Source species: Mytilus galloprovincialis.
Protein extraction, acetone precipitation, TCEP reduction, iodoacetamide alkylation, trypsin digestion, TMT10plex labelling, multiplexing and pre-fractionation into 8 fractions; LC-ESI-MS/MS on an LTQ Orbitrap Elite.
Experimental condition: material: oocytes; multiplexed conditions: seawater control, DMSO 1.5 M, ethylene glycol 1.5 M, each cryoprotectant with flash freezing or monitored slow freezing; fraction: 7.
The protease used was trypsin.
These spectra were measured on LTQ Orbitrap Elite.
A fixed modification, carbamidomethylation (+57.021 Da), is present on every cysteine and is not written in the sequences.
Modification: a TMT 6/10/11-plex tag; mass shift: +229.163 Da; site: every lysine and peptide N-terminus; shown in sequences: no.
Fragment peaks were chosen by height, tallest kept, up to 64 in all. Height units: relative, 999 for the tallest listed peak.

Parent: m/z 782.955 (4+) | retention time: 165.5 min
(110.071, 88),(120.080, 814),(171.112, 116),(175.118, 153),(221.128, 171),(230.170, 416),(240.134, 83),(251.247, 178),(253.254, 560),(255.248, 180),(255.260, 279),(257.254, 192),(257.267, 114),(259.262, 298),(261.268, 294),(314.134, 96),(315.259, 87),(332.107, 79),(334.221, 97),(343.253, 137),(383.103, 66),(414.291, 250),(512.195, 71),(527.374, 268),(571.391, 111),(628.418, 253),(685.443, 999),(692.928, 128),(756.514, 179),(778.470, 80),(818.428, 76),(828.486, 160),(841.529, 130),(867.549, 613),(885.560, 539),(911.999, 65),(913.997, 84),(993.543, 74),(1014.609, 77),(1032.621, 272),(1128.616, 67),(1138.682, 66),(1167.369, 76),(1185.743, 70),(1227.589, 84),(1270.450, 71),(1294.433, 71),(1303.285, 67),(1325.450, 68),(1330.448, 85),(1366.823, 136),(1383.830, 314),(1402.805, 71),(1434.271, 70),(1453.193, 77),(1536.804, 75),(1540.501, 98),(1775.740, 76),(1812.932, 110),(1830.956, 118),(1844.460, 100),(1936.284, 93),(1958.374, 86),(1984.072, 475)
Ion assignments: 120.080: imm(F), 171.112: int. VA, 175.118: y1, 230.170: whole tag, 314.134: int. PTD, 315.259: a1, 332.107: int. TDD, 343.253: b1, 414.291: b2, 527.374: b3, 571.391: y5, 628.418: b4, 685.443: b5, 778.470: y12++, 828.486: y7, 867.549: b7-H2O, 885.560: b7, 1014.609: b8-H2O, 1032.621: b8, 1185.743: y8, 1366.823: y10-NH3, 1984.072: y16
Best match: IALTGVTFLPTDDTAPTKQELLVAR
Match confidence: secure
Close rivals: n/a
Modified residues: only the fixed ones
Formula: C136[13C]8H240N32[15N]2O42
Calculated mass: 3127.7898 Da
Intensity explained: 54%
Cleavages seen: 13 of 24
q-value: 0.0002
Organism: Mytilus galloprovincialis